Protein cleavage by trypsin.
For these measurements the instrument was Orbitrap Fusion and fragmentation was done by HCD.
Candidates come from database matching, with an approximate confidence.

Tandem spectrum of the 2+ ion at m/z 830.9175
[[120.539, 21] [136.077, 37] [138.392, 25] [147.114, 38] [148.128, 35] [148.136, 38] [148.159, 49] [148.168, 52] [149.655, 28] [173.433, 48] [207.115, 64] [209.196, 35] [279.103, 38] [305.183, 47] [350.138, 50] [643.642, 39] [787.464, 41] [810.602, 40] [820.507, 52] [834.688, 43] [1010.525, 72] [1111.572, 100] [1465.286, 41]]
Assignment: SFDSLTAEYQTISAK 90%
Formula: C73H113N17O27; Precursor mass error: +12.8 ppm; Backbone bonds with an ion: 5 of 14; Neutral mass: 1659.820 Da; Stretches of unproven order: S1-D3, S4-L5, A7-I12, S13-A14
Annotated peaks:
m/z 136.077: imm(Y)
m/z 147.114: y1+
m/z 207.115: a2+
m/z 305.183: y3+
m/z 350.138: b3+
m/z 1010.525: y9+
m/z 1111.572: y10+